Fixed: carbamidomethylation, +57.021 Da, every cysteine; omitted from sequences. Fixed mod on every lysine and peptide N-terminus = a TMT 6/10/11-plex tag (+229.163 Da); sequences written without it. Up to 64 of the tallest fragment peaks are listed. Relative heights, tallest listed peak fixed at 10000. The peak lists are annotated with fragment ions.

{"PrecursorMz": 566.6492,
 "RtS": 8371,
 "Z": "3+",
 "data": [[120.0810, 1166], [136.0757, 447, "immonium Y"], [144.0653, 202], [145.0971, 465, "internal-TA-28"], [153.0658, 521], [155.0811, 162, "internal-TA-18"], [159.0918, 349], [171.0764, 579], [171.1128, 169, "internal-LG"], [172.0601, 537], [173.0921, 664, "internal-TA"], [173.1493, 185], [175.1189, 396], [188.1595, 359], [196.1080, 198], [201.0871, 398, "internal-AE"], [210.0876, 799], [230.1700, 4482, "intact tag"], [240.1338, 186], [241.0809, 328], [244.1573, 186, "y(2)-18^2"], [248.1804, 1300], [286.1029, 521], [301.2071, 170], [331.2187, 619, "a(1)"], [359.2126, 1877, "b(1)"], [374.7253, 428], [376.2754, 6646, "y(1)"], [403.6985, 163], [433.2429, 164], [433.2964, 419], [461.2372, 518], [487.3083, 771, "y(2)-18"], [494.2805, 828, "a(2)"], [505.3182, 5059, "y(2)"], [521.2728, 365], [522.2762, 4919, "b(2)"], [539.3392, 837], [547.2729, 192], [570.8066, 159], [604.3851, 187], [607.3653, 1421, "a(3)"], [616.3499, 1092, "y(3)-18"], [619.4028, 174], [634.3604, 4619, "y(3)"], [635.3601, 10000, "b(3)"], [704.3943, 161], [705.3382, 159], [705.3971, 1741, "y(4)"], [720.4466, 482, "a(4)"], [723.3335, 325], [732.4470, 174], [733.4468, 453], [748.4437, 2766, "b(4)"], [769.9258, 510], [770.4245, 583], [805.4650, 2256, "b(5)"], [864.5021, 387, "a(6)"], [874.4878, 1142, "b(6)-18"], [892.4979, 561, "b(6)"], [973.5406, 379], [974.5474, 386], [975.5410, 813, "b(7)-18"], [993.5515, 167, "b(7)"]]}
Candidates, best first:
- EYLLGSTAEEK	0.99
Modifications: only the fixed ones; Calculated monoisotopic mass: 1696.9289 Da; Matched intensity: 79%; Protein match: Eukaryotic translation elongation factor 1 epsilon-1 (EEF1E1, O43324); Protein positions: 58-68; Species: Homo sapiens; Stretches of unproven order: none

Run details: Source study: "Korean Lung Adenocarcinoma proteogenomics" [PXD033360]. Sampled organism(s): Homo sapiens. Sample details: material: lung tissue; clinical group: never-smoker lung adenocarcinoma without EGFR or ALK alteration; extract: tryptic peptides, high-pH reversed-phase fraction, global proteome; fraction: 13. The proteins were cleaved with trypsin. Precursors were fragmented using HCD; instrument: Q Exactive.